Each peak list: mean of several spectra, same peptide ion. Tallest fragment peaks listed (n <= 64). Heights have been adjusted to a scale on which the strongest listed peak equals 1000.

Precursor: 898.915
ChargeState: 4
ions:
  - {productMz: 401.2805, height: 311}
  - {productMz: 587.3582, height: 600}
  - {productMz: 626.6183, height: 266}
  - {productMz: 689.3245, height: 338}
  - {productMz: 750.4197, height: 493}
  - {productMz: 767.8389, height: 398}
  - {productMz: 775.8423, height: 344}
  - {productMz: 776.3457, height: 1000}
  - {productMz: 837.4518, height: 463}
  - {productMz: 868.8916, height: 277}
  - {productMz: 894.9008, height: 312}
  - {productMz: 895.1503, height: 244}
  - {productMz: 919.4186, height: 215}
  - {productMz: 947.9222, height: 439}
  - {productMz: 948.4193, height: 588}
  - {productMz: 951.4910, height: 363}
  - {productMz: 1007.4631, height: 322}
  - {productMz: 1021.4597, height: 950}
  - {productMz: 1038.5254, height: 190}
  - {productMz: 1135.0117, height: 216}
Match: LHSHDVPYGSGSGQQSVTGFPEGDDSNSYWIIR
Confidence: 0.90
PTMs: none; Formula: C157H226N44O54; Share of listed intensity explained: 84%
Fragment assignments: y13++ (776.3457); b20++ (1021.4597); y4 (587.3582); b19++ M+1 (948.4193); y5 (750.4197); y6 (837.4518); b19++ (947.9222); y13-NH3++ (767.8389); y7 (951.4910); b15++ (775.8423); b6 (689.3245); y3 (401.2805); b17++ (868.8916); b18++ (919.4186); y8 (1038.5254)

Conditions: Organism of origin: Zea mays. Fragmented by CID.